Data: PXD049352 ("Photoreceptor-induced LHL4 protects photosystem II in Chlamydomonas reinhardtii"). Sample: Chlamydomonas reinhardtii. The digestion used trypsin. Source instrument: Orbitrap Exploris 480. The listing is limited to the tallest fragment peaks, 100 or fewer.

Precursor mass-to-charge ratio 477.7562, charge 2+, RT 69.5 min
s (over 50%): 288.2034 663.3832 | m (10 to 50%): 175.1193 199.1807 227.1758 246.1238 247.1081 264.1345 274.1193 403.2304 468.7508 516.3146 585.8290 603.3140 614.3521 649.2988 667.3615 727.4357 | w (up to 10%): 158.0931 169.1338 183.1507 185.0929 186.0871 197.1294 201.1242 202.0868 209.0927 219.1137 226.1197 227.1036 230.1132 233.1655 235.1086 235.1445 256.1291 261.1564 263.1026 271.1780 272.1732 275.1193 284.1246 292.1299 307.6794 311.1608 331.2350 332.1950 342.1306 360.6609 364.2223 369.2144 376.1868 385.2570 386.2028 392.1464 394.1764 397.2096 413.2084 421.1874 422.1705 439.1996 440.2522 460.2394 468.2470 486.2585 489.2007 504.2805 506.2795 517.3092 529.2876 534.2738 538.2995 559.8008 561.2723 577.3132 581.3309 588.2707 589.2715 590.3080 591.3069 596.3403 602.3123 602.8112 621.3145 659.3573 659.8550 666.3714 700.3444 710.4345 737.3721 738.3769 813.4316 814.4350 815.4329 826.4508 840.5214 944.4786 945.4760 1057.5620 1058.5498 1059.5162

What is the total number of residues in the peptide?
It has 7 residues.

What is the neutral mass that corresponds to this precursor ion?
953.498 Da. Working: subtract the proton mass 1.00728 from the m/z, then multiply by 2.

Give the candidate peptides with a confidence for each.
  QYFIDLR [firm, 99%]

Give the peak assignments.
158.0931  y1-NH3
175.1193  y1
264.1345  a2
271.1780  y2-NH3
274.1193  b2-H2O
288.2034  y2
292.1299  b2
332.1950  y5^2+
376.1868  int FID
386.2028  y3-NH3
403.2304  y3
421.1874  b3-H2O
422.1705  b3-NH3
439.1996  b3
468.7508  precursor-H2O^2+
516.3146  y4
534.2738  b4-H2O
649.2988  b5-H2O
663.3832  y5
826.4508  y6